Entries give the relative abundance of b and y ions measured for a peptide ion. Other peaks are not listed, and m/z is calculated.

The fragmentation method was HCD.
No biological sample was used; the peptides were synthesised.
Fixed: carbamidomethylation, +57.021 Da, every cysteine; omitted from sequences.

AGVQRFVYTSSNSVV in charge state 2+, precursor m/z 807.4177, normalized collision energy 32
118.086=87 [y1]
217.155=315 [y2]
461.251=102 [b8++]
511.775=103 [b9++]
512.294=314 [b5]
659.362=247 [b6]
699.344=315 [b13++]
758.431=1000 [b7]
921.494=940 [b8]
1022.542=499 [b9]
1109.574=366 [b10]
1196.606=264 [b11]
1310.649=263 [b12]
1397.681=252 [b13]

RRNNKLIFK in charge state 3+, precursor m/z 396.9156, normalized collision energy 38
147.113=414 [y1]
157.108=68 [b2++]
271.151=97 [b4++]
294.181=122 [y2]
335.199=1000 [b5++]
391.741=334 [b6++]
448.283=160 [b7++]
541.295=214 [b4]
669.390=133 [b5]

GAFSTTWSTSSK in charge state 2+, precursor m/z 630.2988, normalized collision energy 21
129.066=83 [b2]
147.113=41 [y1]
234.145=116 [y2]
276.134=377 [b3]
321.177=136 [y3]
363.166=243 [b4]
422.225=161 [y4]
464.214=87 [b5]
509.257=356 [y5]
565.262=100 [b6]
566.269=973 [y10++]
601.788=119 [y11++]
695.336=561 [y6]
751.341=96 [b7]
796.384=595 [y7]
838.373=32 [b8]
897.431=634 [y8]
984.463=1000 [y9]
1131.532=142 [y10]

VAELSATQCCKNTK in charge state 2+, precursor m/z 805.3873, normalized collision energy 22
147.113=101 [y1]
171.113=201 [b2]
248.160=168 [y2]
300.155=729 [b3]
362.203=233 [y3]
413.239=247 [b4]
500.271=192 [b5]
599.271=220 [y10++]
650.329=198 [y5]
655.813=769 [y11++]
720.334=666 [y12++]
732.334=198 [b13++]
755.853=610 [y13++]
810.360=490 [y6]
938.418=227 [y7]
1039.466=830 [y8]
1110.503=267 [y9]
1197.535=1000 [y10]

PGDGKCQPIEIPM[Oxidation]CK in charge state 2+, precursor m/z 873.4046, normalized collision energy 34
147.113=116 [y1]
155.081=27 [b2]
270.108=105 [b3]
307.143=476 [y2]
327.130=142 [b4]
454.179=87 [y3]
455.225=312 [b5]
551.232=1000 [y4]
664.316=117 [y5]
743.314=243 [b7]
793.358=50 [y6]
840.367=64 [b8]
953.451=135 [b9]
1003.495=197 [y8]
1082.494=217 [b10]
1195.578=310 [b11]

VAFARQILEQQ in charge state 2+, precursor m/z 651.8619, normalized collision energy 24
147.076=903 [y1]
171.113=139 [b2]
273.163=26 [b5++]
275.135=615 [y2]
318.181=61 [b3]
389.218=39 [b4]
393.735=42 [b7++]
404.178=345 [y3]
450.277=80 [b8++]
514.798=209 [b9++]
517.262=314 [y4]
545.319=75 [b5]
566.809=154 [y9++]
578.827=282 [b10++]
602.328=214 [y10++]
630.346=43 [y5]
673.378=77 [b6]
786.462=662 [b7]
899.546=1000 [b8]
914.505=76 [y7]
985.543=72 [y8]
1028.589=907 [b9]
1132.611=88 [y9]
1156.647=537 [b10]
1203.648=19 [y10]

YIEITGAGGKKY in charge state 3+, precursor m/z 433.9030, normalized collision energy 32
182.081=330 [y1]
276.661=67 [y5++]
277.155=189 [b2]
310.176=214 [y2]
312.179=77 [y6++]
340.690=136 [y7++]
391.214=363 [y8++]
406.197=95 [b3]
438.271=40 [y3]
447.756=90 [y9++]
495.293=59 [y4]
512.277=101 [y10++]
552.314=345 [y5]
568.819=60 [y11++]
623.351=183 [y6]
680.373=586 [y7]
781.420=1000 [y8]
894.504=188 [y9]
1023.547=55 [y10]

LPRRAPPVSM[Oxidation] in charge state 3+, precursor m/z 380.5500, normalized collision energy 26
166.053=318 [y1]
253.085=201 [y2]
262.177=10 [b4++]
297.695=12 [b5++]
346.222=89 [b6++]
352.154=2 [y3]
394.748=106 [b7++]
444.282=1000 [b8++]
487.798=631 [b9++]
513.779=14 [y9++]
523.346=4 [b4]
594.383=11 [b5]
788.489=5 [b7]